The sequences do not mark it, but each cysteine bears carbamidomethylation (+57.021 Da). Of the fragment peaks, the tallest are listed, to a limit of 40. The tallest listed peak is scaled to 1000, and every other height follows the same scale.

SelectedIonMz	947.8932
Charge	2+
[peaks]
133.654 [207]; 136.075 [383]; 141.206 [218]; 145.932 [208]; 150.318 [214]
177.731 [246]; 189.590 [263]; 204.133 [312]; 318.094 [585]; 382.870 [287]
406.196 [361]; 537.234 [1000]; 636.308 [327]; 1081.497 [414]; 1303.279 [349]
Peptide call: DSDYADFTSAWVMSDGK [90%]
Matched intensity: 63% | Order not shown by the fragments: D1-D3, Y4-F7, T8-W11, S14-D15, G16-K17
Peaks accounted for:
| m/z | ion |
|---|---|
| 136.075 | imm Y |
| 204.133 | y2 |
| 318.094 | b3 |
| 406.196 | y4 |
| 537.234 | y5 |
| 636.308 | y6 |
| 1081.497 | y10 |

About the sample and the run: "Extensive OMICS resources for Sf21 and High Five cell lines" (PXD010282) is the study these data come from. The study's record names Spodoptera frugiperda and Trichoplusia ni. Conditions of this sample: strain: High Five; material: cells; extract: tryptic peptides, high pH reversed-phase prefractionated; method: MaxQuant Andromeda peak list, HCD FTMS. The proteins were cleaved with trypsin. Processing: isotope clusters collapsed and converted to charge 1; other peaks left as measured.